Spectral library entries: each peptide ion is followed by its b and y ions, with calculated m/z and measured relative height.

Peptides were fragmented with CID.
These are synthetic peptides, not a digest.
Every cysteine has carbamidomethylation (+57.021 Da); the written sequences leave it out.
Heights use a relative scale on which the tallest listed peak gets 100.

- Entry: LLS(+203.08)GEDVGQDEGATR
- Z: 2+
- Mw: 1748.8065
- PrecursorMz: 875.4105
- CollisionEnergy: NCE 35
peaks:
- 276.167 | 6 [y2]
- 404.225 | 14 [y4]
- 524.239 | 19 [y10²⁺]
- 533.268 | 26 [y5]
- 617.271 | 7 [y12²⁺]
- 648.295 | 20 [y6]
- 703.351 | 6 [b5]
- 762.326 | 15 [y13²⁺]
- 818.378 | 20 [b6]
- 833.375 | 100 [y8]
- 932.443 | 24 [y9]
- 974.468 | 20 [b8]
- 1047.470 | 27 [y10]
- 1102.526 | 7 [b9]
- 1217.553 | 15 [b10]
- 1233.534 | 35 [y12]
- 1346.596 | 7 [b11]
- 1523.646 | 8 [y13]
- 1575.702 | 16 [b14]

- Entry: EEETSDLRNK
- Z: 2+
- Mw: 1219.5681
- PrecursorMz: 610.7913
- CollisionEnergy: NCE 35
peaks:
- 261.156 | 14 [y2]
- 417.257 | 43 [y3]
- 481.749 | 57 [y8²⁺]
- 489.183 | 7 [b4]
- 530.341 | 100 [y4]
- 537.739 | 21 [b9²⁺]
- 546.270 | 43 [y9²⁺]
- 645.368 | 29 [y5]
- 691.242 | 7 [b6]
- 732.400 | 29 [y6]
- 833.448 | 43 [y7]
- 962.490 | 21 [y8]
- 1074.470 | 14 [b9]

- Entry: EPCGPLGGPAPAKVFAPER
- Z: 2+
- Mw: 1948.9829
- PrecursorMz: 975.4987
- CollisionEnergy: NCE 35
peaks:
- 401.214 | 25 [y3]
- 472.251 | 17 [y4]
- 619.320 | 25 [y5]
- 620.346 | 17 [y12²⁺]
- 648.857 | 17 [y13²⁺]
- 718.388 | 25 [y6]
- 753.925 | 25 [y15²⁺]
- 782.436 | 58 [y16²⁺]
- 846.483 | 8 [y7]
- 862.451 | 67 [y17²⁺]
- 910.977 | 100 [y18²⁺]
- 936.424 | 8 [b10]
- 1014.573 | 42 [y9]
- 1182.663 | 42 [y11]
- 1239.684 | 33 [y12]
- 1296.706 | 50 [y13]
- 1549.783 | 17 [b16]

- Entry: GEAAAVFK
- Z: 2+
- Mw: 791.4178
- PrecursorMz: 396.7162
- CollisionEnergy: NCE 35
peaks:
- 147.113 | 2 [y1]
- 187.071 | 43 [b2]
- 258.108 | 10 [b3]
- 294.181 | 6 [y2]
- 303.684 | 2 [y6²⁺]
- 329.146 | 6 [b4]
- 368.205 | 3 [y7²⁺]
- 464.287 | 8 [y4]
- 499.251 | 4 [b6]
- 535.324 | 19 [y5]
- 606.361 | 100 [y6]
- 646.320 | 3 [b7]

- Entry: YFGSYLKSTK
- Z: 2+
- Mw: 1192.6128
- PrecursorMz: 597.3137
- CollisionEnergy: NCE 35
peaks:
- 248.160 | 1 [y2]
- 311.139 | 16 [b2]
- 335.193 | 9 [y3]
- 368.160 | 4 [b3]
- 442.248 | 25 [y8²⁺]
- 455.193 | 2 [b4]
- 463.287 | 6 [y4]
- 515.782 | 33 [y9²⁺]
- 576.372 | 10 [y5]
- 618.256 | 1 [b5]
- 731.340 | 3 [b6]
- 739.435 | 12 [y6]
- 826.467 | 9 [y7]
- 859.435 | 3 [b7]
- 883.488 | 100 [y8]
- 946.467 | 2 [b8]
- 1030.557 | 7 [y9]
- 1047.515 | 5 [b9]

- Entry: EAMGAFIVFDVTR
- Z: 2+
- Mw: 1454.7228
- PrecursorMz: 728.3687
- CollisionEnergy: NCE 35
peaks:
- 276.167 | 10 [y2]
- 332.127 | 4 [b3]
- 368.703 | 3 [y6²⁺]
- 375.235 | 14 [y3]
- 389.149 | 8 [b4]
- 425.245 | 2 [y7²⁺]
- 460.186 | 17 [b5]
- 490.262 | 40 [y4]
- 498.779 | 4 [y8²⁺]
- 534.298 | 4 [y9²⁺]
- 562.809 | 5 [y10²⁺]
- 607.254 | 27 [b6]
- 628.329 | 42 [y11²⁺]
- 637.330 | 83 [y5]
- 663.847 | 12 [y12²⁺]
- 720.339 | 21 [b7]
- 736.399 | 100 [y6]
- 819.407 | 29 [b8]
- 849.483 | 74 [y7]
- 966.475 | 15 [b9]
- 996.551 | 87 [y8]
- 1067.588 | 18 [y9]
- 1081.502 | 10 [b10]
- 1124.610 | 28 [y10]
- 1180.571 | 10 [b11]
- 1255.650 | 5 [y11]
- 1281.618 | 6 [b12]
- 1326.688 | 1 [y12]

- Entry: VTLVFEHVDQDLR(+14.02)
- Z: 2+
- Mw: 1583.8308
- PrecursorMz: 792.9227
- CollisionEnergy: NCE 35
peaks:
- 302.219 | 88 [y2]
- 314.207 | 4 [b3]
- 413.276 | 7 [b4]
- 417.246 | 3 [y3]
- 448.733 | 7 [y7²⁺]
- 463.261 | 2 [b8²⁺]
- 513.254 | 5 [y8²⁺]
- 520.774 | 2 [b9²⁺]
- 545.304 | 33 [y4]
- 560.344 | 3 [b5]
- 584.803 | 1 [b10²⁺]
- 586.788 | 17 [y9²⁺]
- 636.323 | 28 [y10²⁺]
- 642.317 | 4 [b11²⁺]
- 660.331 | 42 [y5]
- 689.387 | 6 [b6]
- 692.865 | 30 [y11²⁺]
- 698.859 | 4 [b12²⁺]
- 743.388 | 13 [y12²⁺]
- 759.400 | 41 [y6]
- 826.446 | 14 [b7]
- 896.458 | 57 [y7]
- 925.514 | 19 [b8]
- 1025.501 | 31 [y8]
- 1040.541 | 20 [b9]
- 1168.600 | 4 [b10]
- 1172.569 | 40 [y9]
- 1271.638 | 7 [y10]
- 1283.627 | 100 [b11]
- 1384.722 | 1 [y11]
- 1396.711 | 8 [b12]

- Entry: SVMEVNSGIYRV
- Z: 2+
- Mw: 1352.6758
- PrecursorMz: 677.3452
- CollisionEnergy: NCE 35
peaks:
- 274.187 | 13 [y2]
- 318.148 | 4 [b3]
- 437.251 | 45 [y3]
- 447.191 | 18 [b4]
- 518.775 | 2 [y9²⁺]
- 546.259 | 19 [b5]
- 550.335 | 9 [y4]
- 584.295 | 75 [y10²⁺]
- 607.356 | 22 [y5]
- 618.806 | 100 [b11²⁺]
- 633.829 | 5 [y11²⁺]
- 660.302 | 19 [b6]
- 694.388 | 19 [y6]
- 747.334 | 8 [b7]
- 804.356 | 4 [b8]
- 808.431 | 48 [y7]
- 907.500 | 25 [y8]
- 917.440 | 16 [b9]
- 1036.542 | 17 [y9]
- 1080.503 | 12 [b10]
- 1167.583 | 11 [y10]

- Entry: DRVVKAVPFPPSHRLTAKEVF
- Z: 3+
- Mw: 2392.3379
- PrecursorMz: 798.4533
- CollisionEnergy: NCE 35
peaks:
- 384.740 | 4 [b7²⁺]
- 433.266 | 6 [b8²⁺]
- 470.272 | 4 [b4]
- 506.801 | 12 [b9²⁺]
- 522.292 | 6 [y4]
- 550.814 | 10 [y9²⁺]
- 555.327 | 8 [b10²⁺]
- 593.329 | 6 [y5]
- 594.330 | 6 [y10²⁺]
- 598.367 | 6 [b5]
- 603.853 | 4 [b11²⁺]
- 642.857 | 10 [y11²⁺]
- 647.369 | 4 [b12²⁺]
- 669.404 | 10 [b6]
- 691.383 | 100 [y12²⁺]
- 694.377 | 8 [y6]
- 715.899 | 54 [b13²⁺]
- 764.917 | 4 [y13²⁺]
- 768.473 | 40 [b7]
- 807.461 | 2 [y7]
- 813.444 | 12 [y14²⁺]
- 850.491 | 4 [b15²⁺]
- 862.978 | 4 [y15²⁺]
- 865.525 | 8 [b8]
- 898.496 | 6 [y16²⁺]
- 901.015 | 6 [b16²⁺]
- 936.534 | 16 [b17²⁺]
- 962.544 | 4 [y17²⁺]
- 963.562 | 8 [y8]
- 1000.581 | 28 [b18²⁺]
- 1012.078 | 4 [y18²⁺]
- 1012.594 | 54 [b9]
- 1061.612 | 8 [y19²⁺]
- 1065.103 | 24 [b19²⁺]
- 1100.621 | 4 [y9]
- 1114.637 | 8 [b20²⁺]
- 1187.653 | 4 [y10]
- 1284.706 | 16 [y11]
- 1381.759 | 14 [y12]

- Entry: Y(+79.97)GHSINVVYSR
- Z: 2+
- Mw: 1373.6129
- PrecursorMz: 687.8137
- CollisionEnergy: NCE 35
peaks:
- 262.151 | 11 [y2]
- 301.058 | 2 [b2]
- 312.179 | 4 [y5²⁺]
- 319.620 | 1 [b5²⁺]
- 425.214 | 42 [y3]
- 426.176 | 15 [b7²⁺]
- 438.117 | 40 [b3]
- 469.259 | 11 [y8²⁺]
- 475.710 | 5 [b8²⁺]
- 524.283 | 44 [y4]
- 525.149 | 27 [b4]
- 537.788 | 100 [y9²⁺]
- 557.242 | 10 [b9²⁺]
- 566.299 | 19 [y10²⁺]
- 600.758 | 7 [b10²⁺]
- 623.351 | 61 [y5]
- 638.233 | 54 [b5]
- 737.394 | 79 [y6]
- 752.276 | 13 [b6]
- 850.478 | 51 [y7]
- 851.345 | 40 [b7]
- 937.510 | 93 [y8]
- 950.413 | 24 [b8]
- 1113.476 | 16 [b9]
- 1131.591 | 49 [y10]
- 1200.509 | 6 [b10]

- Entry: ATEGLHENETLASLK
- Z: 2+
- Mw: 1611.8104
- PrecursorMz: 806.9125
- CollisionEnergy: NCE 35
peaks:
- 260.197 | 5 [y2]
- 347.229 | 18 [y3]
- 359.156 | 3 [b4]
- 418.266 | 16 [y4]
- 426.696 | 3 [b8²⁺]
- 472.240 | 5 [b5]
- 531.350 | 11 [y5]
- 571.296 | 68 [y10²⁺]
- 598.283 | 5 [b11²⁺]
- 609.299 | 29 [b6]
- 627.838 | 11 [y11²⁺]
- 632.398 | 21 [y6]
- 633.802 | 13 [b12²⁺]
- 656.349 | 82 [y12²⁺]
- 677.318 | 5 [b13²⁺]
- 720.870 | 29 [y13²⁺]
- 738.342 | 21 [b7]
- 761.440 | 11 [y7]
- 771.394 | 18 [y14²⁺]
- 852.385 | 8 [b8]
- 875.483 | 45 [y8]
- 981.427 | 16 [b9]
- 1004.526 | 71 [y9]
- 1082.475 | 11 [b10]
- 1141.585 | 100 [y10]
- 1195.559 | 16 [b11]
- 1254.669 | 5 [y11]
- 1266.596 | 26 [b12]
- 1311.690 | 8 [y12]
- 1353.628 | 13 [b13]
- 1466.712 | 8 [b14]

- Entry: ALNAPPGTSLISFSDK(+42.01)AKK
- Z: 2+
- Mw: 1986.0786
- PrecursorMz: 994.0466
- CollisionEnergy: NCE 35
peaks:
- 299.171 | 1 [b3]
- 370.208 | 4 [b4]
- 516.350 | 6 [y4]
- 631.377 | 1 [y5]
- 712.393 | 1 [y13²⁺]
- 718.409 | 5 [y6]
- 722.383 | 3 [b8]
- 760.920 | 2 [y14²⁺]
- 809.415 | 100 [b9]
- 821.428 | 1 [b16²⁺]
- 844.965 | 14 [y16²⁺]
- 865.478 | 5 [y7]
- 901.986 | 13 [y17²⁺]
- 920.994 | 3 [b18²⁺]
- 922.499 | 3 [b10]
- 952.510 | 12 [y8]
- 958.528 | 5 [y18²⁺]
- 1035.583 | 4 [b11]
- 1065.594 | 6 [y9]
- 1122.615 | 1 [b12]
- 1178.678 | 3 [y10]
- 1265.710 | 8 [y11]
- 1269.684 | 2 [b13]
- 1356.716 | 1 [b14]
- 1366.758 | 2 [y12]
- 1423.779 | 2 [y13]
- 1471.743 | 4 [b15]
- 1520.832 | 15 [y14]
- 1617.885 | 31 [y15]
- 1688.922 | 1 [y16]
- 1712.885 | 1 [b17]
- 1840.980 | 2 [b18]